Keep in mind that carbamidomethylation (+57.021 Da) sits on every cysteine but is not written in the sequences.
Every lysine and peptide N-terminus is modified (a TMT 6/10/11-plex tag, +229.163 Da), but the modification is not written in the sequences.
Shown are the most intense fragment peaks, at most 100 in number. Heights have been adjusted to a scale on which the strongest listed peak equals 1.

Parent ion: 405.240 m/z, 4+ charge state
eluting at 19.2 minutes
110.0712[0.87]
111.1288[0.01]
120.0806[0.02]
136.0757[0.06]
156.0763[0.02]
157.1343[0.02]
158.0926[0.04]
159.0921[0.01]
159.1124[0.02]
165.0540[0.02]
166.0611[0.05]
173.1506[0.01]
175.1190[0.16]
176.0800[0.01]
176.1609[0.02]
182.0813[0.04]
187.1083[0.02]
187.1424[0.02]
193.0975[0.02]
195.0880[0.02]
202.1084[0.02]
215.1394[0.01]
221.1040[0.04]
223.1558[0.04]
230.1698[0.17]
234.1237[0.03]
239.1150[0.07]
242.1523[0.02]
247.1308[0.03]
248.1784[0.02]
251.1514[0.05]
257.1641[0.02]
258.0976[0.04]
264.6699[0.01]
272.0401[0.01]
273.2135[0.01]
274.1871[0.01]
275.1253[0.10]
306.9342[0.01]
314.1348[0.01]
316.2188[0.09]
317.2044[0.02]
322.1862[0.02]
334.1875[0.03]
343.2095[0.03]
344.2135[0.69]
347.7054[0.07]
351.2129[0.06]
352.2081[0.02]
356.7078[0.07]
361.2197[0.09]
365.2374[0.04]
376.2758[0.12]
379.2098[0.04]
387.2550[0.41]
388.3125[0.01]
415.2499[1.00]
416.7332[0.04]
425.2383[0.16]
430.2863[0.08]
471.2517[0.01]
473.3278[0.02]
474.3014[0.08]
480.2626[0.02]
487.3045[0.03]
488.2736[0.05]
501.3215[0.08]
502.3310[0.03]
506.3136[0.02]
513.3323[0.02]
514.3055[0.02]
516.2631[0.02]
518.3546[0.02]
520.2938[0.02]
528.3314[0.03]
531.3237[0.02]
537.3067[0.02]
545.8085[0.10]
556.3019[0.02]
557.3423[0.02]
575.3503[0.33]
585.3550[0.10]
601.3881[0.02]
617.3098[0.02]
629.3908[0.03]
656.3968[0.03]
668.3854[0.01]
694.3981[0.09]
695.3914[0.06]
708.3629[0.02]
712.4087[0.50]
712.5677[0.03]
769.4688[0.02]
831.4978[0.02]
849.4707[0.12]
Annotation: [(175.12, "y1+ +R"), (274.19, "y2+ +V"), (361.22, "y3+ +S"), (474.30, "y4+ +I"), (575.35, "y5+ +T"), (712.41, "y6+ +H"), (356.71, "y6++"), (849.47, "y7+ +H"), (425.24, "y7++"), (545.81, "y10++ +GAI"), (344.21, "b1+ +N"), (415.25, "b2+ +A"), (528.33, "b3+ +L"), (585.36, "b4+ +G"), (656.40, "b5+ +A"), (769.47, "b6+ +I"), (158.09, "y1-NH3+"), (257.16, "y2-NH3+"), (343.21, "y3-H2O+"), (557.34, "y5-H2O+"), (694.40, "y6-H2O+"), (347.71, "y6-H2O++"), (316.22, "a1+"), (387.26, "a2+"), (159.11, "int(SV-CO)"), (187.11, "int(SV)"), (187.14, "int(TI-CO)"), (215.14, "int(TI)"), (221.10, "int(HT-H2O)"), (223.16, "int(IH-CO)"), (239.12, "int(HT)"), (247.13, "int(HH-CO)"), (251.15, "int(IH)"), (275.13, "int(HH)"), (322.19, "int(AIH)"), (379.21, "int(GAIH)"), (110.07, "imm. H"), (230.17, "cleaved tag")]
Likeliest peptide: NALGAIHHTISVR
Posterior probability: 99%
Mods: only the fixed ones | Calculated mass: 1616.9314 Da | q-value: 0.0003 | From protein: Neuronal cell adhesion molecule (NRCAM, Q92823)

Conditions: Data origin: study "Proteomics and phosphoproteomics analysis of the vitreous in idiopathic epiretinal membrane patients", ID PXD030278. The sample is from Homo sapiens. Sample conditions: material: vitreous humor. Peptides were generated by digestion with trypsin. The spectra come from Orbitrap Exploris 480, and fragmentation was by HCD.